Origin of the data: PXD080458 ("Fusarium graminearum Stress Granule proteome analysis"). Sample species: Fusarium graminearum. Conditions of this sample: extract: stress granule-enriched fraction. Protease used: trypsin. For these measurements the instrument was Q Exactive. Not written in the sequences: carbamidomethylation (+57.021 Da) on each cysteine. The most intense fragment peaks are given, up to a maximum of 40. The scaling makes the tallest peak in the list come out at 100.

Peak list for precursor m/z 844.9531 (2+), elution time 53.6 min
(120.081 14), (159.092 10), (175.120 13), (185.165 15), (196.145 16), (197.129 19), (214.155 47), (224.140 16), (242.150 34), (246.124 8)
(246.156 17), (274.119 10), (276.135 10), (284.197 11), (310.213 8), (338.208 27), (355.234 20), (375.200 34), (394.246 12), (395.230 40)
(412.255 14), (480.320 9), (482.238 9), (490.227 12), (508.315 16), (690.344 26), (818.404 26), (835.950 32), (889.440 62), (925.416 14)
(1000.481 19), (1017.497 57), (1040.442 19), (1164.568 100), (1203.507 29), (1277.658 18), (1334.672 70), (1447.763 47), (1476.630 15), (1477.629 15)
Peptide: QLLGLFQAQTVDEAR 99%
Modified residues: none
Elemental formula: C74H121N21O24
Theoretical neutral mass: 1687.8893 Da
Mass error: +1.4 ppm
Explained intensity: 80%
Backbone bonds with an ion: 12 of 14
Protein match: NAD dependent epimerase/dehydratase (FUG_LOCUS170334, A0A4E9E6S6)
Precursor neutral mass: 1687.892 Da
Order taken from the database: Q1-L2, T10-V11
Fragment ions:
120.081,imm F
175.120,y1
214.155,a2
224.140,b2-H2O
242.150,b2
246.156,y2
276.135,int(FQ)
284.197,int(LLG)
338.208,b3-NH3
355.234,b3
375.200,y3
394.246,b4-H2O
395.230,b4-NH3
412.255,b4
490.227,y4
508.315,b5-NH3
690.344,y6
818.404,y7
835.950,parent-H2O++
889.440,y8
1000.481,y9-NH3
1017.497,y9
1164.568,y10
1277.658,y11
1334.672,y12
1447.763,y13